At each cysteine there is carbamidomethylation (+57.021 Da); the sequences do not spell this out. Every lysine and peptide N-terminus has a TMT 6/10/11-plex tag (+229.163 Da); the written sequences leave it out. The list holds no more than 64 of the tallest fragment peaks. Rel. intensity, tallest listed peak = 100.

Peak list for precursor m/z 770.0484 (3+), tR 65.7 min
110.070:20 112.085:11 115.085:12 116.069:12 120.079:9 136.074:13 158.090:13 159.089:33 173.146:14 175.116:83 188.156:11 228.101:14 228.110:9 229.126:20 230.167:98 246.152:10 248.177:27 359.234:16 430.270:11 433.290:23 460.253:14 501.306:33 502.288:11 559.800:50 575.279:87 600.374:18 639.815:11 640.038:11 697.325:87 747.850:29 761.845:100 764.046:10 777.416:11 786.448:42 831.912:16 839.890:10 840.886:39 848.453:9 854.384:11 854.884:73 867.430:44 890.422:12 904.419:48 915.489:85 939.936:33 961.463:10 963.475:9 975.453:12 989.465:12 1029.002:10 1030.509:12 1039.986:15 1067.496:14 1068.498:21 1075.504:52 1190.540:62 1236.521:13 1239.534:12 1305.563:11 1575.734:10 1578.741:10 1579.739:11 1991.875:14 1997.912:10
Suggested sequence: TEDAKDCDEWVAAIAR (confidence 99%)
Calculated mass: 2307.1571 Da
Error: -14.6 ppm
Taxon: Mus musculus
Assigned peaks: 761.845 (b9++) | 230.167 (tag ion) | 575.279 (b3+) | 697.325 (b8++) | 915.489 (y8+) | 175.116 (y1+) | 854.884 (b10++) | 1190.540 (y10+) | 559.800 (b6++) | 904.419 (b11++) | 867.430 (y13++) | 786.448 (y7+) | 159.089 (imm W) | 501.306 (y5+) | 939.936 (b12++) | 229.126 (y2-NH3+) | 600.374 (y6+) | 831.912 (y12++) | 359.234 (y3+) | 460.253 (b2+) | 158.090 (y1-NH3+) | 975.453 (b13++) | 989.465 (y15++) | 1030.509 (y9+) | 430.270 (y4+) | 639.815 (b7++) | 112.085 (imm R-NH3) | 1305.563 (y11+) | 502.288 (b5++) | 246.152 (y2+) | 764.046 (precursor-H2O+++)

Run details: The sample was taken from Mus musculus. Sample conditions: run type: fraction series; material: striatum; mixed conditions: vehicle + L-dopa and sitagliptin + L-dopa; fraction: fraction 07. Peptides were produced with trypsin as the protease. Fragment spectra were generated by HCD and measured on Orbitrap Exploris 240.